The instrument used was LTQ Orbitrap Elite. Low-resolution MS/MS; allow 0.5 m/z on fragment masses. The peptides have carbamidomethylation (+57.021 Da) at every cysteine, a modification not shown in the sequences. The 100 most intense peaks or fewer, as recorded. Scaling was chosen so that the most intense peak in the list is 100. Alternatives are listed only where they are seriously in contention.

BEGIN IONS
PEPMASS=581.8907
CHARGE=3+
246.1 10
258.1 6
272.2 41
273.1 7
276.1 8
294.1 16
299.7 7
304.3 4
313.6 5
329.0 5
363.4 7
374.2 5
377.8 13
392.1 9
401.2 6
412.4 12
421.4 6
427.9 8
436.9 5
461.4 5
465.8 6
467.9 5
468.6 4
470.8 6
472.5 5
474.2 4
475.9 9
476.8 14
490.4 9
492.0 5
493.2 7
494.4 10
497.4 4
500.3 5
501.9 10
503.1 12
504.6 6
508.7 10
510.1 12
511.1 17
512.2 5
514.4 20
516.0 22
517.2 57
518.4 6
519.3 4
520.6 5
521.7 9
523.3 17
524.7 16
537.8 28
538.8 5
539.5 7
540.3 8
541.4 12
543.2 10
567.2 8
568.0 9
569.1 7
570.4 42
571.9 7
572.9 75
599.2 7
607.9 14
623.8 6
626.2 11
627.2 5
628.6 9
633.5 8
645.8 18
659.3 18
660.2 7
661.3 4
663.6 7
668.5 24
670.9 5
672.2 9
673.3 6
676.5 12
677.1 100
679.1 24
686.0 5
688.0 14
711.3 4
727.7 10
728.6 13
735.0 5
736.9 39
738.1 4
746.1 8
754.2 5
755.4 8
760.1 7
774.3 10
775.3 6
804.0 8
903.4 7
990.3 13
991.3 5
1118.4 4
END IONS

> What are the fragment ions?
* 272.2 = y2
* 401.2 = y3
* 659.3 = y5
* 774.3 = y6
* 903.4 = y7
* 990.3 = y8
* 1118.4 = y9
* 628.6 = y10++
* 677.1 = y11++
* 804.0 = y13++
* 392.1 = b3
* 626.2 = b5
* 754.2 = b6
* 377.8 = b6++
* 543.2 = b9++
* 607.9 = b10++
* 672.2 = b11++
* 736.9 = b12++
* 711.3 = y12-H3PO4++
* 294.1 = b3-H3PO4
* 436.9 = b8-H3PO4++
* 476.8 = b8-H2O++
* 494.4 = b9-H3PO4++
* 688.0 = b12-H3PO4++
* 627.2 = b5 isotope
* 660.2 = y5 isotope
* 775.3 = y6 isotope
* 991.3 = y8 isotope

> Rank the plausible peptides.
HSS[Phospho]PHQSEDEEEPR
ID confidence: probable
Not ruled out: HS[Phospho]SPHQSEDEEEPR (unlikely)

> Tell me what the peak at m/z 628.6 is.
The peak at m/z 628.6 comes from y10++, that is, the last 10 residues (HQSEDEEEPR), charge 2+.